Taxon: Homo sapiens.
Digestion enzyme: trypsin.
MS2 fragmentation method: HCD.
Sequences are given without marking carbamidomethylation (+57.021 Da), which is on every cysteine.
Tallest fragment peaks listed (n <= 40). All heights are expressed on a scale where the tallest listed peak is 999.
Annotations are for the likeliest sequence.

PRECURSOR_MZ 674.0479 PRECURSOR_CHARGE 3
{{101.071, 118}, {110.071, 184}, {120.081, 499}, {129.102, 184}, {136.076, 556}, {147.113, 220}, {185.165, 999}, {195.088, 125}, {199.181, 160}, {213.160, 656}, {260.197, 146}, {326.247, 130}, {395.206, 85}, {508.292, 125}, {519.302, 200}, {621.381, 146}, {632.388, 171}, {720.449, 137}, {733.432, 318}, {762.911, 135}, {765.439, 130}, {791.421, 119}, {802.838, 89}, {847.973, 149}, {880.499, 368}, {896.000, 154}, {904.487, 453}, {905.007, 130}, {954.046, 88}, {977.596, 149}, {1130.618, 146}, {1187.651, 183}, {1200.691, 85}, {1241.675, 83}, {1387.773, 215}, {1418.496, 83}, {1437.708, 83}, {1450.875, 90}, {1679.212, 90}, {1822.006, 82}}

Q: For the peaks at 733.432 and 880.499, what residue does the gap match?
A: The gap equals 147.067 and corresponds to phenylalanine (F), which has a residue mass of 147.068.

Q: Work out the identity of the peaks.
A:
* 147.113 = y1
* 260.197 = y2
* 519.302 = y4
* 632.388 = y5
* 733.432 = y6
* 880.499 = y7
* 1130.618 = y9
* 762.911 = y13++
* 791.421 = y14++
* 847.973 = y15++
* 904.487 = y16++
* 954.046 = y17++
* 213.160 = b2
* 326.247 = b3
* 720.449 = b7
* 977.596 = b10
* 129.102 = y1-H2O
* 896.000 = y16-NH3++
* 185.165 = a2
* 195.088 = internal-GH
* 395.206 = internal-IGHS
* 101.071 = Imm-Q
* 110.071 = Imm-H
* 120.081 = Imm-F
* 136.076 = Imm-Y

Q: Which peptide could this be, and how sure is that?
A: LVLIGHSIGSYFTLQMLK
Conf.: confident